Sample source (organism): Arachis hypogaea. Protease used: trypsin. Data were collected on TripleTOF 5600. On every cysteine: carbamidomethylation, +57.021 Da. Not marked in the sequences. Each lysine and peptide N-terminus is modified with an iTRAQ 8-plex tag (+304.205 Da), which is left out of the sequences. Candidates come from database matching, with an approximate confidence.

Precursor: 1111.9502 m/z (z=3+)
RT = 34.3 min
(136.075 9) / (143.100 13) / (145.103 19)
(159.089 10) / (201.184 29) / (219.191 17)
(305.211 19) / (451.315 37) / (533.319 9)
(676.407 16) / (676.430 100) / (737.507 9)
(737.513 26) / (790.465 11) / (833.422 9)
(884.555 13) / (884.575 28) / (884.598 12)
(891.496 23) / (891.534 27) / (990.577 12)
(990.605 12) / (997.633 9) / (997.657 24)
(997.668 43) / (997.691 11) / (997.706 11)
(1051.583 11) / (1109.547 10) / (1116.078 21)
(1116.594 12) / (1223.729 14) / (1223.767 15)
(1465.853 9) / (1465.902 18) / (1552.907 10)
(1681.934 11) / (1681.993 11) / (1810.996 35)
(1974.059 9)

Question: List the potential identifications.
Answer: {"KFLPELESEEYQELVTNPQK": "very strong"}

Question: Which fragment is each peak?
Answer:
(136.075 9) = imm Y / (143.100 13) = ? / (145.103 19) = ?
(159.089 10) = ? / (201.184 29) = ? / (219.191 17) = ?
(305.211 19) = cleaved tag / (451.315 37) = y1 / (533.319 9) = ?
(676.407 16) = ? / (676.430 100) = y3 / (737.507 9) = ?
(737.513 26) = b1 / (790.465 11) = y4 / (833.422 9) = ?
(884.555 13) = ? / (884.575 28) = b2 / (884.598 12) = ?
(891.496 23) = ? / (891.534 27) = y5 / (990.577 12) = y6
(990.605 12) = ? / (997.633 9) = ? / (997.657 24) = ?
(997.668 43) = b3 / (997.691 11) = ? / (997.706 11) = ?
(1051.583 11) = b12^2+ / (1109.547 10) = ? / (1116.078 21) = b13^2+
(1116.594 12) = ? / (1223.729 14) = ? / (1223.767 15) = b5
(1465.853 9) = ? / (1465.902 18) = b7 / (1552.907 10) = b8
(1681.934 11) = b9 / (1681.993 11) = ? / (1810.996 35) = b10
(1974.059 9) = b11

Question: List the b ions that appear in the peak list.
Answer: b1, b2, b3, b5, b7, b8, b9, b10, b11, b12 and b13.

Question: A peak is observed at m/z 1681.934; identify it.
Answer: The peak at m/z 1681.934 belongs to b9, i.e. the first 9 residues (KFLPELESE), charge 1+.